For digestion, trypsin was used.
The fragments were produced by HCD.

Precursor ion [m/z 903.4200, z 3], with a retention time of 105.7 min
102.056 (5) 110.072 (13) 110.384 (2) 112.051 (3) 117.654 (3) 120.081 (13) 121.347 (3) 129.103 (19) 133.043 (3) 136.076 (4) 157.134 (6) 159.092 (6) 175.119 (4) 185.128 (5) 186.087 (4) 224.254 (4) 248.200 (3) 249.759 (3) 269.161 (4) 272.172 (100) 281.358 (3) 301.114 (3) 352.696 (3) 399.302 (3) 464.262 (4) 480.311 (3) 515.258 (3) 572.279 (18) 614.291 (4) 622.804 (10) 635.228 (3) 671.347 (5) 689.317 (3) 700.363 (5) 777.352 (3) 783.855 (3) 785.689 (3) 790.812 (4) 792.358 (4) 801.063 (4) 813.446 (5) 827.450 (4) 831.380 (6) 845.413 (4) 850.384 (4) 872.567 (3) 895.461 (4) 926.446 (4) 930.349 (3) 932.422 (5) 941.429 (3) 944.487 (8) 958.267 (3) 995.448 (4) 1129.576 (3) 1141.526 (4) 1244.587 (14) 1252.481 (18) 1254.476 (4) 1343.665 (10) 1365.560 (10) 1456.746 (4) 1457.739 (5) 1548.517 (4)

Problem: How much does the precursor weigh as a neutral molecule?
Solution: With 1.00728 as the proton mass, (m/z − 1.00728) × 3 = 2707.238 Da.

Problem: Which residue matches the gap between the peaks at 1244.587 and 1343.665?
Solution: The separation is 99.078, consistent with valine (V) at residue mass 99.068.

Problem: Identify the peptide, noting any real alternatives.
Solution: {"TAERELLMNADVIC(cam)C(cam)TC(cam)VGAGDPR": "high, 90%"}

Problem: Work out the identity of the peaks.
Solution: 175.119 [y1 +R], 272.172 [y2 +P], 515.258 [y5 +AGD], 572.279 [y6 +G], 671.347 [y7 +V], 831.380 [y8 +C(cam)], 932.422 [y9 +T], 1252.481 [y11 +C(cam)C(cam)], 1365.560 [y12 +I], 700.363 [b6], 813.446 [b7 +L], 944.487 [b8 +M], 1129.576 [b10 +NA], 1244.587 [b11 +D], 622.804 [b11^2+], 1343.665 [b12 +V], 1456.746 [b13 +I], 614.291 [b11-NH3^2+], 186.087 [int NA], 301.114 [int NAD], 102.056 [immonium E], 133.043 [immonium C(cam)], 1457.739 [b13 isotope]

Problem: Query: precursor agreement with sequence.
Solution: Calculated m/z 903.4135 implies an error of +7.2 ppm.

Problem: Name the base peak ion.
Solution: That peak, m/z 272.172, is y2: the last 2 residues (PR), charge 1+.